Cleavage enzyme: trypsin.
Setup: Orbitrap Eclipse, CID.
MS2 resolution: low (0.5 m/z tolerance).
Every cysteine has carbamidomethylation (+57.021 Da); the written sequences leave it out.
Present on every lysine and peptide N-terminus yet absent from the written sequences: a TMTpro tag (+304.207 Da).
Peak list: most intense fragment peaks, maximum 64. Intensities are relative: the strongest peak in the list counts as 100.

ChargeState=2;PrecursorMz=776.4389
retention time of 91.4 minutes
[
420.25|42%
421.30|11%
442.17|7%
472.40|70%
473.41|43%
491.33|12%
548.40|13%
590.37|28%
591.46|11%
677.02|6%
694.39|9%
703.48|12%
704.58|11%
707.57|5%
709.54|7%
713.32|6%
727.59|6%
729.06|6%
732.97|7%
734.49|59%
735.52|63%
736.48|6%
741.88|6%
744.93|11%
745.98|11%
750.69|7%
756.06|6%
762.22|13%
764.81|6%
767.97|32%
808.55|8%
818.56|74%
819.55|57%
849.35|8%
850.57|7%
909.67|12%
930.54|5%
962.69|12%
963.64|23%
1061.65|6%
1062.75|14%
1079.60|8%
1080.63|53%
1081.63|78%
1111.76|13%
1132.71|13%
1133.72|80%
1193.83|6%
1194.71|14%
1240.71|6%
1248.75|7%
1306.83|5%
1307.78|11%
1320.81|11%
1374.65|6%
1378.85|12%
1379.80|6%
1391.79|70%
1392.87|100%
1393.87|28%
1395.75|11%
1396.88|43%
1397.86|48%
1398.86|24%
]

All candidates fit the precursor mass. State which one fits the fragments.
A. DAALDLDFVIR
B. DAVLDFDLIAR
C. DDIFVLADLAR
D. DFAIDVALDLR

Answer: B

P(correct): 0.99
Annotated peaks:
b1 420.25
b1 iso1 421.30
y4 472.40
b2 491.33
b3 590.37
b3 iso1 591.46
b4 703.48
y6 734.49
b5 818.56
y8 962.69
y9 1061.65
b7 1080.63
y10 1132.71
b8 1193.83
b9 1306.83